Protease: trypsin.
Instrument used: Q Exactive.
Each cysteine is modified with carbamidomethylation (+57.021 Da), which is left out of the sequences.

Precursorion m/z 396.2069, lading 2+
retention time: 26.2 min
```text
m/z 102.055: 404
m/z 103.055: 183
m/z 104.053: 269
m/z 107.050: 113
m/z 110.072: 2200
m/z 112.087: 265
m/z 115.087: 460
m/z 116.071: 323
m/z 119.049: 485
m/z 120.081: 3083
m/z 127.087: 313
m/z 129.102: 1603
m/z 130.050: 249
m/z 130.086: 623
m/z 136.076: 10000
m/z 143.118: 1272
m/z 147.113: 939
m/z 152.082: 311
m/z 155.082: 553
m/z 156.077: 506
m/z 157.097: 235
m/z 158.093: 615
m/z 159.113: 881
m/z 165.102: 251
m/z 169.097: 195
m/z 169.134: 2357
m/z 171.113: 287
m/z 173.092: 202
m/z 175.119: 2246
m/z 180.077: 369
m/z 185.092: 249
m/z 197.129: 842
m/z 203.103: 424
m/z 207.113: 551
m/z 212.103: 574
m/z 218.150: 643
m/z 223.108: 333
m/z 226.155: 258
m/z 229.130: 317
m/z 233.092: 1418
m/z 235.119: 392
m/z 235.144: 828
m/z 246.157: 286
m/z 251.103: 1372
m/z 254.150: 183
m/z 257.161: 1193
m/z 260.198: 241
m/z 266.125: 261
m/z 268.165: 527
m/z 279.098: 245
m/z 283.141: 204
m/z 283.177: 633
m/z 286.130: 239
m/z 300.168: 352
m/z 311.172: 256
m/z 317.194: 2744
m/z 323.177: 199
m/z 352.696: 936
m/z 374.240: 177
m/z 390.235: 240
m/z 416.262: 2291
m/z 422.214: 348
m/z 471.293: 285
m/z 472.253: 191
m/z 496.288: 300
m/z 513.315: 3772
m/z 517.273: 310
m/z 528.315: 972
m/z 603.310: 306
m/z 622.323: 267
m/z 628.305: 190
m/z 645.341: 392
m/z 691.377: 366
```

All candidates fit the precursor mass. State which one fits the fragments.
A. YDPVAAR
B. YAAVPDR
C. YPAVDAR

YDPVAAR, choice A. Matching b and y ions: 7 for A, 1 for B and 2 for C.

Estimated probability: 98%
Assignments:
| m/z | ion |
|---|---|
| 175.119 | y1 |
| 246.157 | y2 |
| 317.194 | y3 |
| 416.262 | y4 |
| 513.315 | y5 |
| 257.161 | y5^2+ |
| 279.098 | b2 |
| 158.093 | y1-17 |
| 229.130 | y2-17 |
| 300.168 | y3-17 |
| 496.288 | y5-17 |
| 251.103 | a2 |
| 143.118 | int. VA-28 |
| 169.134 | int. PV-28 |
| 171.113 | int. VA |
| 197.129 | int. PV |
| 268.165 | int. PVA |
| 112.087 | immonium R-17 |
| 136.076 | immonium Y |